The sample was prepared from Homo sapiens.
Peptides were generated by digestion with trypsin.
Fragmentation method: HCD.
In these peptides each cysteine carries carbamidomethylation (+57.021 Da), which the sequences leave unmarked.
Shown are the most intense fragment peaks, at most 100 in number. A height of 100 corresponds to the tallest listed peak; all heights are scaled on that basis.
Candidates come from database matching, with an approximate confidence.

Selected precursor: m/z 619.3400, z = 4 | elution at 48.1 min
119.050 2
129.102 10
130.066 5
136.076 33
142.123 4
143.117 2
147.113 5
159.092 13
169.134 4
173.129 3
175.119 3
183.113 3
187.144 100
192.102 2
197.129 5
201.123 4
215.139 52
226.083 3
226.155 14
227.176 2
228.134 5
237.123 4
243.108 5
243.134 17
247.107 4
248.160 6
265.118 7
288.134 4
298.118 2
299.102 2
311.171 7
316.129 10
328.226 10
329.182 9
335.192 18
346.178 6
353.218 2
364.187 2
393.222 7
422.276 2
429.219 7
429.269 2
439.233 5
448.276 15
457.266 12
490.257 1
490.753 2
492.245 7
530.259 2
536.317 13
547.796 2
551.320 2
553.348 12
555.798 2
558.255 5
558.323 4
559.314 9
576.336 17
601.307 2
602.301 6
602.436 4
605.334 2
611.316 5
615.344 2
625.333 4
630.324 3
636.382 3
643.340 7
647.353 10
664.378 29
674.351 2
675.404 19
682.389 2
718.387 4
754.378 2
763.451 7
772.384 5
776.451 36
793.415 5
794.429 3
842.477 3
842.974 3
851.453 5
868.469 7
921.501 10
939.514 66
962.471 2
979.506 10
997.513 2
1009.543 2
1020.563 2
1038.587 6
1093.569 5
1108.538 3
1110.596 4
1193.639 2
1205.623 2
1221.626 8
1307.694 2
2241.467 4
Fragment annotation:
* 147.113 = y1
* 248.160 = y2
* 335.192 = y3
* 448.276 = y4
* 576.336 = y5
* 675.404 = y6
* 776.451 = y7
* 939.514 = y8
* 1038.587 = y9
* 215.139 = b2
* 328.226 = b3
* 457.266 = b4
* 643.340 = b5
* 772.384 = b6
* 547.796 = b9²⁺
* 1307.694 = b11
* 718.387 = b12²⁺
* 129.102 = y1-H2O
* 159.092 = y3-H2O²⁺
* 558.323 = y5-H2O
* 559.314 = y5-NH3
* 921.501 = y8-H2O
* 1020.563 = y9-H2O
* 842.477 = y15-H2O²⁺
* 842.974 = y15-NH3²⁺
* 197.129 = b2-H2O
* 625.333 = b5-H2O
* 754.378 = b6-H2O
* 490.753 = b8-NH3²⁺
* 187.144 = a2
* 429.269 = a4
* 173.129 = int(TV-CO)
* 183.113 = int(TV-H2O)
* 201.123 = int(TV)
* 226.155 = int(PK)
* 227.176 = int(IL)
* 228.134 = int(QV)
* 237.123 = int(YT-CO)
* 243.108 = int(NQ)
* 243.134 = int(LE)
* 247.107 = int(YT-H2O)
* 265.118 = int(YT)
* 288.134 = int(EW-CO)
* 298.118 = int(EW-H2O)
* 311.171 = int(PVN)
* 316.129 = int(EW)
* 329.182 = int(TVQ)
* 346.178 = int(VYT-H2O)
* 364.187 = int(VYT)
* 422.276 = int(PKPV)
* 439.233 = int(PVNQ)
* 492.245 = int(QVYT)
* 536.317 = int(PKPVN)
* 558.255 = int(LEWE)
* 664.378 = int(PKPVNQ)
* 136.076 = Imm-Y
Sequences that fit:
1) TILEWEPKPVNQVYTVQISTK with an M+1 precursor (0.90)
Elemental formula: C114H181N27O34
Matched intensity: 79%
Bonds covered: 16 of 20
Protein: Tissue factor (F3, P13726)
Residues: 53-73
Taxon: Homo sapiens
Stretches of unproven order: T1-I2, P7-P9, V10-N11